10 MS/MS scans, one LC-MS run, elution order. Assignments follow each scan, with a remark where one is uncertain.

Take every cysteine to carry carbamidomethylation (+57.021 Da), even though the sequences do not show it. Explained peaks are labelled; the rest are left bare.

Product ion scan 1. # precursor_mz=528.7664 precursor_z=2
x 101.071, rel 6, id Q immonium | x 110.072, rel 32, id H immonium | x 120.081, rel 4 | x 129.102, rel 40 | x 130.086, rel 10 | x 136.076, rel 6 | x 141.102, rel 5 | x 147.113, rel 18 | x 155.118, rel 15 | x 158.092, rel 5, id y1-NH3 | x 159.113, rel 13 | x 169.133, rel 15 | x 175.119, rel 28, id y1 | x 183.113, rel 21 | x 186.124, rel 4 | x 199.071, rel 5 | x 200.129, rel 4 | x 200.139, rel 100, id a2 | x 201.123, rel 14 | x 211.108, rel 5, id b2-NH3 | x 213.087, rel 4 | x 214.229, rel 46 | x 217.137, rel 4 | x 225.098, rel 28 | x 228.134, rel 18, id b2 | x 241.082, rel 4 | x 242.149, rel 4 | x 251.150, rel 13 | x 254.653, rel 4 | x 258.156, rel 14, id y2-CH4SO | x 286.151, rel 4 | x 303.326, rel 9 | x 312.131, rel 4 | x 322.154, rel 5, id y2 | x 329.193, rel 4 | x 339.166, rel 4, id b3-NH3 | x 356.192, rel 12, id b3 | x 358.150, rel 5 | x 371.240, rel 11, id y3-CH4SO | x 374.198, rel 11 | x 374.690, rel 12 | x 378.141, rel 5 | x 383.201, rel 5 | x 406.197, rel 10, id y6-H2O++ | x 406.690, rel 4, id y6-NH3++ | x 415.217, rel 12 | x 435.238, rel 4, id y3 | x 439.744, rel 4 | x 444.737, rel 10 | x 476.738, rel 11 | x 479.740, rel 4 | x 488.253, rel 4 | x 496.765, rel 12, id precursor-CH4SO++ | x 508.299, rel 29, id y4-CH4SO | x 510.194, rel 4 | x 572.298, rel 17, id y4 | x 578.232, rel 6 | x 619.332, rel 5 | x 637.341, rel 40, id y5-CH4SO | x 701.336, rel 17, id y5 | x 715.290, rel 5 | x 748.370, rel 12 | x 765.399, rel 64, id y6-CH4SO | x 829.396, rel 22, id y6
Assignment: NLQEHLM(ox)R
Probability: 99%
Share of listed intensity explained: 52%; Bond coverage: 6 of 7

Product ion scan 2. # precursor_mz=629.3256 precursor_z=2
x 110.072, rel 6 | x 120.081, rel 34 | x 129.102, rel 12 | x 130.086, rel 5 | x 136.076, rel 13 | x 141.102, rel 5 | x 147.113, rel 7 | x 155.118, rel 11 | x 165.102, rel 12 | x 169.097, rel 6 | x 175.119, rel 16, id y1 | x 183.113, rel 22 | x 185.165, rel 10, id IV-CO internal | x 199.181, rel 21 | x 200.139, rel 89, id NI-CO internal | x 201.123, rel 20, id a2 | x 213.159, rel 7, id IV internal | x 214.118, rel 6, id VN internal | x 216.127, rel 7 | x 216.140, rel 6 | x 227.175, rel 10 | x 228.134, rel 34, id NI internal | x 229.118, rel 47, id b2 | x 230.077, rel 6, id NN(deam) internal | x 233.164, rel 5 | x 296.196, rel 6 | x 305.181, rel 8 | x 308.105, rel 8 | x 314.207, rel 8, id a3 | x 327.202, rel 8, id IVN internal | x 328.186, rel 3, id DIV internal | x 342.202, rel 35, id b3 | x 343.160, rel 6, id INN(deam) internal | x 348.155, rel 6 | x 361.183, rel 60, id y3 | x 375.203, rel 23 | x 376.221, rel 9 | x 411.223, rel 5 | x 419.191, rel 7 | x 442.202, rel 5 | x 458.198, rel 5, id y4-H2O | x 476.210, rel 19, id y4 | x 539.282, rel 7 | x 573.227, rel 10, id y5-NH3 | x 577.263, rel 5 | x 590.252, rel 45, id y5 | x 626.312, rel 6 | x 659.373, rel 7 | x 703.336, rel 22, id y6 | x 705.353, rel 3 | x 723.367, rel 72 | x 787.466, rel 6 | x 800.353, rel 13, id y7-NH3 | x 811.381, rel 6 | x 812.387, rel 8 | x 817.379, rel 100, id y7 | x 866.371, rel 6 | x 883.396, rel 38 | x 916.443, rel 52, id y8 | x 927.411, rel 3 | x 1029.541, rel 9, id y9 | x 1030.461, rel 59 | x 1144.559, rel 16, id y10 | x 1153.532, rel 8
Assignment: IDIVNINN(deam)GER
Probability: 99%
Share of listed intensity explained: 57%; Bond coverage: 9 of 10

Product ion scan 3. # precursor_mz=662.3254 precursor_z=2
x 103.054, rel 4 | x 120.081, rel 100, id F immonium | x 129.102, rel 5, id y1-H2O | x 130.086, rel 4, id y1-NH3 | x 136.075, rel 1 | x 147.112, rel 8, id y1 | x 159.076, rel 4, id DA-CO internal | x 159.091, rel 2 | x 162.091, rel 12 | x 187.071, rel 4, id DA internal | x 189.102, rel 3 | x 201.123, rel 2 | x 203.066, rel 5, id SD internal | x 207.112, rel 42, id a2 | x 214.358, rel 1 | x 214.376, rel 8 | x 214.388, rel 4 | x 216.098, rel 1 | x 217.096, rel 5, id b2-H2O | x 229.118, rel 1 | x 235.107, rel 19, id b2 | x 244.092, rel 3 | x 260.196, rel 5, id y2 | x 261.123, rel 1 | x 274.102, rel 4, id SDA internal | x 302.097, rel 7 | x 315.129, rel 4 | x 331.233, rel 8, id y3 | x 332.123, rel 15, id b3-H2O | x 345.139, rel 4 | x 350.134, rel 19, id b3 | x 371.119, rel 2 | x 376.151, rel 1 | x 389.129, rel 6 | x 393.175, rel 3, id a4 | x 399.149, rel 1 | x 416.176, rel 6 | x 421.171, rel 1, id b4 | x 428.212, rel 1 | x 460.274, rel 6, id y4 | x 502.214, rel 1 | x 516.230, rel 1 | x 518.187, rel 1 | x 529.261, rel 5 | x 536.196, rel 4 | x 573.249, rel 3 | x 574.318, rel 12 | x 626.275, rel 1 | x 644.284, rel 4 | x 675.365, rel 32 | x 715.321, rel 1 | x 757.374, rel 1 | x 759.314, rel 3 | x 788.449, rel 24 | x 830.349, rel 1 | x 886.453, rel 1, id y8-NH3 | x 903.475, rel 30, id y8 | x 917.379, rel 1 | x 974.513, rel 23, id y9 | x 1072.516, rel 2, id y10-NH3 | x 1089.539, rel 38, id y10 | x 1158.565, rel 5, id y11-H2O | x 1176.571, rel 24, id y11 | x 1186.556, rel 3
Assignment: FSDATLNS(fo)EALK
Probability: 45%
Next best: FSDAT(fo)LNSEALK (40%)
Positional isomers that this scan does not fully resolve.

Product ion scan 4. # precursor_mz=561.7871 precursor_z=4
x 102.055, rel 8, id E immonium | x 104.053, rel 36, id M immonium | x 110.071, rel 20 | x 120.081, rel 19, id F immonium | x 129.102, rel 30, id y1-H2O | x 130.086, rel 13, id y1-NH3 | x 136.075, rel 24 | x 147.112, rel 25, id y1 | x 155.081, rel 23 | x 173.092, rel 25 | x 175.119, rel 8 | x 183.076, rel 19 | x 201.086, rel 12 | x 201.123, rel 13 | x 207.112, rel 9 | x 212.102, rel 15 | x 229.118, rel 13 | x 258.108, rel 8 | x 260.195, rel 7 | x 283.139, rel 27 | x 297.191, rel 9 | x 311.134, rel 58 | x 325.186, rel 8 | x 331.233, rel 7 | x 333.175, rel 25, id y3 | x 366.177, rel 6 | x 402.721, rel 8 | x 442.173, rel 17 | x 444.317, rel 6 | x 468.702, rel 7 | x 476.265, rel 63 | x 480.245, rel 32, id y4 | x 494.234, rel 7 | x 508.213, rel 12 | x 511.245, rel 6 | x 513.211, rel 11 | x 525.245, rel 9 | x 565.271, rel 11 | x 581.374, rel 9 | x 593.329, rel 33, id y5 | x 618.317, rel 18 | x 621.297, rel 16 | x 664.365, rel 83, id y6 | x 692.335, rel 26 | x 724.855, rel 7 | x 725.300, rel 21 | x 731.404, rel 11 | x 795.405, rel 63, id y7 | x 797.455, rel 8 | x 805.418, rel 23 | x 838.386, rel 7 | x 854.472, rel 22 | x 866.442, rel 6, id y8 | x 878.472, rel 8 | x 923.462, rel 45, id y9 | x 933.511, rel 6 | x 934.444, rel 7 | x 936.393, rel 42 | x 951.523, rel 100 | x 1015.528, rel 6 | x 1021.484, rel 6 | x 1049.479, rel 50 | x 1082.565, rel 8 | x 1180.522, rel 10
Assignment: TEIM(ox)SVDEAKKAGAMALFGEK via the M+2 peak
Probability: 90%
Share of listed intensity explained: 32%; Bond coverage: 8 of 20

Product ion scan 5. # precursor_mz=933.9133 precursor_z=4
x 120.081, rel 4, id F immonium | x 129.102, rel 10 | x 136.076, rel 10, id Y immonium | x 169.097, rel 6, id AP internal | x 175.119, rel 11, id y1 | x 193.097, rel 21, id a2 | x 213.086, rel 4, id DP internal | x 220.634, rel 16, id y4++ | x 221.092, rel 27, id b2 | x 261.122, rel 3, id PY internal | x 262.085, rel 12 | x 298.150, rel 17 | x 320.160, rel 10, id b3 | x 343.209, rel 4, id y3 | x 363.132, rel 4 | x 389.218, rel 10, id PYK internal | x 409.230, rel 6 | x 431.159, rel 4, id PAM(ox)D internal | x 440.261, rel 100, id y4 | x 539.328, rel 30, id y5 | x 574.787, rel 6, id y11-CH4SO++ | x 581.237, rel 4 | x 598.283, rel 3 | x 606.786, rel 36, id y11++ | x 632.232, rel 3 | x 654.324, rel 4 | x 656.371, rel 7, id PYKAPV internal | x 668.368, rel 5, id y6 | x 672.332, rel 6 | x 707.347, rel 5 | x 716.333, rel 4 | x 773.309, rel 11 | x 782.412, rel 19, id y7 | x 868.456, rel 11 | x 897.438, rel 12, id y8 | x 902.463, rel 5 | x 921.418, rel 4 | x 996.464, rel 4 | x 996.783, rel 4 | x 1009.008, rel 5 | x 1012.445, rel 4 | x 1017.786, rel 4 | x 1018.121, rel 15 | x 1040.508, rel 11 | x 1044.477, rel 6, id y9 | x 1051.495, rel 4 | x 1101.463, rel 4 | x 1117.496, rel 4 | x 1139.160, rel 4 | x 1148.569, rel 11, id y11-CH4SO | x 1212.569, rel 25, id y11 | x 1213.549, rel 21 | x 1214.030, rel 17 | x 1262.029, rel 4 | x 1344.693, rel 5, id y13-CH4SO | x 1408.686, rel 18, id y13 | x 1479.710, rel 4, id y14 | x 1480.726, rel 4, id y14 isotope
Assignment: GYVDMMSDELAFTECDPYKAPVPAM(ox)DNEVPPAR via the M+1 peak
Probability: 90%
Share of listed intensity explained: 66%; Bond coverage: 13 of 32

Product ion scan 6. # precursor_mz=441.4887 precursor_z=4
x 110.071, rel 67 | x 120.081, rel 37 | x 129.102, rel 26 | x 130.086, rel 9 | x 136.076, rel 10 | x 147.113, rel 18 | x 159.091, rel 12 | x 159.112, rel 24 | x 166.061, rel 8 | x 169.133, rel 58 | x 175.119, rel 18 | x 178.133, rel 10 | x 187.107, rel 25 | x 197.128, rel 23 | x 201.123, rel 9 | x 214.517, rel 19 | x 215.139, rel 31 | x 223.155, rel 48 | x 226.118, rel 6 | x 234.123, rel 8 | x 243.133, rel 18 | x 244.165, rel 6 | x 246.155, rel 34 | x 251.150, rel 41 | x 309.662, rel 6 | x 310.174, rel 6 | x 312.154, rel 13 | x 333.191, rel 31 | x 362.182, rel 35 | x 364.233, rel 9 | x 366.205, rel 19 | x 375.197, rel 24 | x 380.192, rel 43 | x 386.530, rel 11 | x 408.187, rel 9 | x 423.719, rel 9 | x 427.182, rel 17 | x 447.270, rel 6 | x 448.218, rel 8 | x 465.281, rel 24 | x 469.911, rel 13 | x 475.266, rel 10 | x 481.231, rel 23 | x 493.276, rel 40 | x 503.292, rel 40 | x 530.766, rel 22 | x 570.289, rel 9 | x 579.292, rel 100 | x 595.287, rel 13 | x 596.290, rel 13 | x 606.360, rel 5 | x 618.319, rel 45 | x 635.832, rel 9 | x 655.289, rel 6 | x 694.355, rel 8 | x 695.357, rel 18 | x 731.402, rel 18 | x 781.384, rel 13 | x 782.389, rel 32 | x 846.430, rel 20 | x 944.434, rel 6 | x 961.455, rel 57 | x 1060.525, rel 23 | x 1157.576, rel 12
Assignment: unknown

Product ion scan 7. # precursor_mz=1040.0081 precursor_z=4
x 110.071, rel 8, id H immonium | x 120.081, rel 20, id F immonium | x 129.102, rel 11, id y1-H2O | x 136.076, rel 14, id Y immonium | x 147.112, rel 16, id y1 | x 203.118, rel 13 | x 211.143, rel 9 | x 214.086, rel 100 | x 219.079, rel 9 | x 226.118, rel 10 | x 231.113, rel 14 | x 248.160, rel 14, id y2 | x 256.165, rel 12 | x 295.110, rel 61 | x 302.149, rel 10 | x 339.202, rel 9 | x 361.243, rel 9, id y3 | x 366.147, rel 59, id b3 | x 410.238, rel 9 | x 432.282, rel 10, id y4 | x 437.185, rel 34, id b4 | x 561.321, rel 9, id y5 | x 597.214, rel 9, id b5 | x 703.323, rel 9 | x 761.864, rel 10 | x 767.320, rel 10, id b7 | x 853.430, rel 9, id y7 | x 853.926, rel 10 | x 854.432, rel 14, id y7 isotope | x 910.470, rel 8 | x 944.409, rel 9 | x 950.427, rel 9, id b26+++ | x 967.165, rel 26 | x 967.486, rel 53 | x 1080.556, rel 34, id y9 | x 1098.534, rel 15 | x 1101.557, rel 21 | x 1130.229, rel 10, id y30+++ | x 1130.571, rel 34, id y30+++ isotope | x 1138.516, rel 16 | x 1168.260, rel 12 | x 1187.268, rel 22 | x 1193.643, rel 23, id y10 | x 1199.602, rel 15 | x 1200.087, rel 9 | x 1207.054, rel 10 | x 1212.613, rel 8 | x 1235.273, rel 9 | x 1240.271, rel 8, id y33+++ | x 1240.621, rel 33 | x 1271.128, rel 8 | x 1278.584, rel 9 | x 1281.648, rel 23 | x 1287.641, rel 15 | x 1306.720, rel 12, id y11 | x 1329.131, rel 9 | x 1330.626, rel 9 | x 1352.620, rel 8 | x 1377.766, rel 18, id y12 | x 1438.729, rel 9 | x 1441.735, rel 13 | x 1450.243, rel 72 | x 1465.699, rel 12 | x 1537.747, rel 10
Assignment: FMSACGLSSDAVP(ox)QLHQTTIYTSHEALLLNYEEALTK via the M+2 peak
Probability: 30%
Next best: FMSACGLSSDAVPQLH(ox)QTTIYTSHEALLLNYEEALTK via the M+2 peak (25%); FMSACGLSSDAVPQLHQTTIYTSH(ox)EALLLNYEEALTK via the M+2 peak (25%); FM(ox)SACGLSSDAVPQLHQTTIYTSHEALLLNYEEALTK via the M+2 peak (5%)
Positional isomers that this scan does not fully resolve.

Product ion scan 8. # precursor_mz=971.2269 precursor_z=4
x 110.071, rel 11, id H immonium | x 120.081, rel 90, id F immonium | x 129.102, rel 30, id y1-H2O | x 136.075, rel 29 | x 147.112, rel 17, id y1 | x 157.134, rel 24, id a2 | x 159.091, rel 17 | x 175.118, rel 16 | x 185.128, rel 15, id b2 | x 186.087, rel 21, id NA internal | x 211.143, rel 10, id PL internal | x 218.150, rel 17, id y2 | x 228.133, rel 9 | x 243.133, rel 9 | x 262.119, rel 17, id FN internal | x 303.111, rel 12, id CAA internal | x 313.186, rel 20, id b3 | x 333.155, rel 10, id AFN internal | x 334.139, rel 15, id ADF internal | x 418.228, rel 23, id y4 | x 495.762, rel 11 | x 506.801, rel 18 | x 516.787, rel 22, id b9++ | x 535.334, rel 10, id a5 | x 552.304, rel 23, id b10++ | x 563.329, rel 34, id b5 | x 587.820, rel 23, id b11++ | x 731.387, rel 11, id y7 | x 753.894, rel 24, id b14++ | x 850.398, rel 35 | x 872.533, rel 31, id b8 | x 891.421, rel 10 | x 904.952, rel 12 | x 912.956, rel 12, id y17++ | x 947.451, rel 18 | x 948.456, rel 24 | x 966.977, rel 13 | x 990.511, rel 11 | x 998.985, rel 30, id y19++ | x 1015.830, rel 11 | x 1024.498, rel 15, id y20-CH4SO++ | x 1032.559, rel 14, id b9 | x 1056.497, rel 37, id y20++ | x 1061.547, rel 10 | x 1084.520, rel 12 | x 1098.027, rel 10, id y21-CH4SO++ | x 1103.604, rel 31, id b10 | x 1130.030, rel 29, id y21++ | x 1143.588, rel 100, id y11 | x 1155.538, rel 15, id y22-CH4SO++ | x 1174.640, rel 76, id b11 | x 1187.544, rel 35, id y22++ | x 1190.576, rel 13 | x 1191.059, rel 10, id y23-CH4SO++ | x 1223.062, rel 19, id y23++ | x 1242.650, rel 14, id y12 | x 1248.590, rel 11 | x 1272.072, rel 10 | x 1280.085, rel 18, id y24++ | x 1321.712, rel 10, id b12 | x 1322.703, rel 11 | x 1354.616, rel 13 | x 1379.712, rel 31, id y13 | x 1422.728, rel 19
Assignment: AIQLHPLVCAAFNADFDGDQM(ox)AVHVPLSDEAIAEAK via the M+2 peak
Probability: 98%
Share of listed intensity explained: 75%; Bond coverage: 21 of 35

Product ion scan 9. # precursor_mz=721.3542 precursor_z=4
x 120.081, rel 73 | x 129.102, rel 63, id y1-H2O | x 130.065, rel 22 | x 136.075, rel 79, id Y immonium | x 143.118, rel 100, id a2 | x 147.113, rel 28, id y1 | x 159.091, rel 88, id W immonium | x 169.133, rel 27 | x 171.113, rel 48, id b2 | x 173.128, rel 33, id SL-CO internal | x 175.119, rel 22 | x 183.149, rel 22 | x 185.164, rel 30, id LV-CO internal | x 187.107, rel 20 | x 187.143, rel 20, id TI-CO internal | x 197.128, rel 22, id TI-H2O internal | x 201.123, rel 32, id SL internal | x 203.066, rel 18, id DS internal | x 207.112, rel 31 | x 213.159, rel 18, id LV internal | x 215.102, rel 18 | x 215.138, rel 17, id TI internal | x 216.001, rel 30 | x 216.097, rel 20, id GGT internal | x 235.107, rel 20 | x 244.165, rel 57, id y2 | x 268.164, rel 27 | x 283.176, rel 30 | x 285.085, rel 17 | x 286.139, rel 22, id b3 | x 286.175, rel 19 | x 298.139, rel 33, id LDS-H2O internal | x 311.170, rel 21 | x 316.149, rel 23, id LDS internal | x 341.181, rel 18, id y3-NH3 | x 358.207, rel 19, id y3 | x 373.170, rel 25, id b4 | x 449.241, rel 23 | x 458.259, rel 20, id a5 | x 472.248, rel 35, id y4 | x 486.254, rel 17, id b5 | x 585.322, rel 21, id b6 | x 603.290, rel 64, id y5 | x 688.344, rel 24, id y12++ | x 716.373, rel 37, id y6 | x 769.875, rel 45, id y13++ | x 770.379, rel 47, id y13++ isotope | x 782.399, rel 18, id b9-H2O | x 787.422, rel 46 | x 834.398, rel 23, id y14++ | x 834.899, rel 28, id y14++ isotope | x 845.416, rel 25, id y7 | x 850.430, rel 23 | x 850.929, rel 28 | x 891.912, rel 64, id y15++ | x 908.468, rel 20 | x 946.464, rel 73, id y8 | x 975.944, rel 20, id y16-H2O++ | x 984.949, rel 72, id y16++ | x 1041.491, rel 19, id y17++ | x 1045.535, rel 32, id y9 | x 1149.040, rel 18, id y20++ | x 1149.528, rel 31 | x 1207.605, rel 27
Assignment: GLDSLVGGTIWDEYSN(deam)KVTELMNNPK via the M+1 peak
Probability: 90%
Share of listed intensity explained: 72%; Bond coverage: 20 of 25

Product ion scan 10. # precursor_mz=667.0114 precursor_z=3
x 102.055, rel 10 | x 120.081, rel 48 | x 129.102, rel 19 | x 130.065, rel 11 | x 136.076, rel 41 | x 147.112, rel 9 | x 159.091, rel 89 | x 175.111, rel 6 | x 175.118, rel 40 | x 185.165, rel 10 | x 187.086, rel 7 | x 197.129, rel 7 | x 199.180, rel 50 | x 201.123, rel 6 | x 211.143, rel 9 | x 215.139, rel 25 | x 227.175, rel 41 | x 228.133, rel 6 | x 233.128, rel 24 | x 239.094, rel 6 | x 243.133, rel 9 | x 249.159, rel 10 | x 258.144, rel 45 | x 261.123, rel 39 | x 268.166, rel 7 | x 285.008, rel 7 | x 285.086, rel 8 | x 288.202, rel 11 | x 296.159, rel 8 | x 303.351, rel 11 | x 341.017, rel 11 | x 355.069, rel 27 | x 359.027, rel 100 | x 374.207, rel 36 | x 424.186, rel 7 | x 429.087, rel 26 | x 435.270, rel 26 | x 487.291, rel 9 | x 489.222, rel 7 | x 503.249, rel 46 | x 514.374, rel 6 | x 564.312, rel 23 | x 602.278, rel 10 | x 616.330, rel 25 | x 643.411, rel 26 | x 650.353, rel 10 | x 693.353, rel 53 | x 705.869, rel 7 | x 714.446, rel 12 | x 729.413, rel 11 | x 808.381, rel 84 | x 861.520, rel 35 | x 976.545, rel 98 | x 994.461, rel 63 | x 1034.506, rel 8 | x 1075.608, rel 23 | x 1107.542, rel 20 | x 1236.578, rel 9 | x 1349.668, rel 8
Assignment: unidentified

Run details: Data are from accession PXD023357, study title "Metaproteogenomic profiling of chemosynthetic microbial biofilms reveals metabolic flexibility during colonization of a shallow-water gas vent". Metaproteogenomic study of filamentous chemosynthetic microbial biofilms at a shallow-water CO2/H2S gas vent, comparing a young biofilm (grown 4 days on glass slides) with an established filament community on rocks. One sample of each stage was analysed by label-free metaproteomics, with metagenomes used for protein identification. The enzyme used for digestion was trypsin.